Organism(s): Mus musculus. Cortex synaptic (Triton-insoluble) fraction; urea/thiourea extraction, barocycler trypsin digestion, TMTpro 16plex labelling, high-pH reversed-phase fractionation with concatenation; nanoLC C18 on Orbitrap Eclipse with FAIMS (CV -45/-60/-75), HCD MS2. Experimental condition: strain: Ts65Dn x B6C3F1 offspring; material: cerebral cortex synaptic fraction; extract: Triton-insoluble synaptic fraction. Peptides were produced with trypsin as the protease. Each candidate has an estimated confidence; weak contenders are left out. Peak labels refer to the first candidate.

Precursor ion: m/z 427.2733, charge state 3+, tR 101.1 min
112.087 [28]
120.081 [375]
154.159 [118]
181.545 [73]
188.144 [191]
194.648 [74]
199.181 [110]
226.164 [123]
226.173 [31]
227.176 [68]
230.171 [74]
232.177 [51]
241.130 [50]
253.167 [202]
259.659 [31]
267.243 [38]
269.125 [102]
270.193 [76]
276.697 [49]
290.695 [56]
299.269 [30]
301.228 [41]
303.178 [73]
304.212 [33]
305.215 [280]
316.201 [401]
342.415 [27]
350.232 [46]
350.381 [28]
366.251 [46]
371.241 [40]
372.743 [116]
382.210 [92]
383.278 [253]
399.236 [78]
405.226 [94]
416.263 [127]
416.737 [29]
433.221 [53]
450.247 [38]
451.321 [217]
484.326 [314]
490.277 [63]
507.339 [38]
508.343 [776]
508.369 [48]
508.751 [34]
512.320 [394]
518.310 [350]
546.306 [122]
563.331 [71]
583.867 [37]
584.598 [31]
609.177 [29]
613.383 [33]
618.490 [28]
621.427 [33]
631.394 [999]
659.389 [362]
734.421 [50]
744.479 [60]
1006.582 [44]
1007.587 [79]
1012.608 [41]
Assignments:
- y1, 451.321
- y1^2, 226.164
- y2, 508.343
- y3, 621.427
- y7^2, 583.867
- b2, 227.176
- b3, 383.278
- b4, 512.320
- b5, 659.389
- b3-NH3, 366.251
- a2, 199.181
- a4, 484.326
- a5, 631.394
- int LRE, 399.236
- int REF, 433.221
- int LREF, 546.306
- Imm-R-NH3, 112.087
- Imm-F, 120.081
- tag ion, 305.215
Possible identities: {"ILREFLGK(+304.21)": "confident"}
Chemical formula: C54[13C]7H103N13[15N]2O14
Calculated monoisotopic mass: 1278.7984 Da
Error: -0.3 ppm
Share of listed intensity explained: 58%
Bonds covered: 7 of 7
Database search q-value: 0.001
Measured neutral mass: 1278.798 Da
Residues whose order the peaks leave open: none